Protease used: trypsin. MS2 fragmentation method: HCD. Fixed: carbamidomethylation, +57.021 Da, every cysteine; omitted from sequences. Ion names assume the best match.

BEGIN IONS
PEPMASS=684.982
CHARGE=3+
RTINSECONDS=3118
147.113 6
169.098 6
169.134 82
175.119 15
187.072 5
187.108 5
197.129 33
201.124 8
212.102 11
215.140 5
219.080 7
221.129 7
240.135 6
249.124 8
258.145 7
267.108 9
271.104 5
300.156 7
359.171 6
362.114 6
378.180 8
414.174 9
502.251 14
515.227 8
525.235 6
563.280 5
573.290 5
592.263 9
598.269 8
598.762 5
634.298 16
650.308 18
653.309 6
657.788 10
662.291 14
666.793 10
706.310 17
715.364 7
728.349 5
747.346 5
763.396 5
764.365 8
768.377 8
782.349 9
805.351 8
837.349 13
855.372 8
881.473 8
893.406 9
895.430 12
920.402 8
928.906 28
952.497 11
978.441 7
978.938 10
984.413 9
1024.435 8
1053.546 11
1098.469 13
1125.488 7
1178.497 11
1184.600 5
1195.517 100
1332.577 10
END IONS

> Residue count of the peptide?
17 residues in total.

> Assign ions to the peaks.
y10 = 1195.517, a2 = 169.134, b2 = 197.129, y15(2+) = 928.906, y6 = 706.310, y1 = 175.119, y9 = 1098.469, y7 = 837.349, y10-NH3 = 1178.497, PN internal = 212.102, y11(2+) = 666.793, y11-H2O(2+) = 657.788, y11 = 1332.577, y16(2+) M+1 = 978.938, EH internal = 267.108, y8 = 984.413, FT internal = 249.124, y10(2+) = 598.269, TFEH internal = 515.227, y14(2+) = 855.372, FT-CO internal = 221.129, y16(2+) = 978.441, FTFE internal = 525.235, PNF internal = 359.171

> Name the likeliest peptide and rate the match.
1) PVFTFEHPNFMNSSNER: 99%

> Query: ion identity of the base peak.
Ion y10 is the peak at m/z 1195.517: the last 10 residues (PNFMNSSNER), charge 1+.

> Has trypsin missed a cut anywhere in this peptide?
No missed cleavages.

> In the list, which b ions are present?
b2.

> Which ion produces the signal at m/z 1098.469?
The peak at m/z 1098.469 comes from y9, that is, the last 9 residues (NFMNSSNER), charge 1+.